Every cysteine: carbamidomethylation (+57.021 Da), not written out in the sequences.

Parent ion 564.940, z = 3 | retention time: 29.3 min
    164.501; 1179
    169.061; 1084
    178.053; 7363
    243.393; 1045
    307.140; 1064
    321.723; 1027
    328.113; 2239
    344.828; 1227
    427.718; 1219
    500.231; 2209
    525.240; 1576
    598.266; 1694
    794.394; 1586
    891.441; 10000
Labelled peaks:
307.14 y2
598.27 y5
794.39 y7
891.44 y8
328.11 int. PDD
Possible identities:
1) MKPDDSKPPVYGACK	90%
Chemical formula: C73H117N19O23S2; Calculated mass: 1691.8011 Da; Share of listed intensity explained: 48%; Cleavages seen: 4 of 14; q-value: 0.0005; Source protein: Fumarylacetoacetase (FAH, P16930); Location: 180-194; Measured neutral mass: 1691.798 Da; Termini: one end was not made by the enzyme; Order not shown by the fragments: M1-K7, P9-V10, Y11-A13, C14-K15

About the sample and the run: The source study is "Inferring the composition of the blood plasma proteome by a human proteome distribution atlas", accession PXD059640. Origin (species): Homo sapiens. The protease here was trypsin. Instrument and fragmentation method: Q Exactive, HCD.